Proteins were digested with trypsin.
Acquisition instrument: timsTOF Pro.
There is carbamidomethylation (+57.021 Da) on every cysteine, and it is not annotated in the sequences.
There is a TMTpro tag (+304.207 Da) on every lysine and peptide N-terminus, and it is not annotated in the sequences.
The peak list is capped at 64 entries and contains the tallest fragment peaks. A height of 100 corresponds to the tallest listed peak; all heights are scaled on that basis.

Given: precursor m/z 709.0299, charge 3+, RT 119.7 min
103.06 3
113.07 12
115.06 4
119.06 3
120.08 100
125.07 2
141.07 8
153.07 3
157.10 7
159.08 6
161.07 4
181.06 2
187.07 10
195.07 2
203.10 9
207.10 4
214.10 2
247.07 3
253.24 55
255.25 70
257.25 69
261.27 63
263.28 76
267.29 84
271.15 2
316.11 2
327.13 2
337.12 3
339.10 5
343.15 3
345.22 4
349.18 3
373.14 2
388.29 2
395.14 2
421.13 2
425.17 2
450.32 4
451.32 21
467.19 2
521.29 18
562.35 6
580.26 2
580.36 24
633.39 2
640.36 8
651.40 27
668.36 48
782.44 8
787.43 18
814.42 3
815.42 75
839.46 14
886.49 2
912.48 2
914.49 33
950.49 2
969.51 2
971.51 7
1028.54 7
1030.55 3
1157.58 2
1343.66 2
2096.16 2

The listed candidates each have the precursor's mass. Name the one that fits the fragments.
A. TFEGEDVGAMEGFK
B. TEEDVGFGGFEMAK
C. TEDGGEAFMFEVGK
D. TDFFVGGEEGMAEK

D, peptide TDFFVGGEEGMAEK. For the b and y ions, the match counts are 1 for A, 3 for B, 1 for C and 13 for D.

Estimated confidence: secure
Labelled peaks: 451.32 -> y1; 580.36 -> y2; 651.40 -> y3; 782.44 -> y4; 839.46 -> y5; 521.29 -> b2; 668.36 -> b3; 815.42 -> b4; 914.49 -> b5; 971.51 -> b6; 1028.54 -> b7; 1157.58 -> b8; 1343.66 -> b10; 562.35 -> y2-18; 633.39 -> y3-18; 950.49 -> y6-18; 640.36 -> a3; 787.43 -> a4; 886.49 -> a5; 159.08 -> internal-GE-28; 187.07 -> internal-GE; 316.11 -> internal-GEE; 373.14 -> internal-GGEE; 120.08 -> imm. F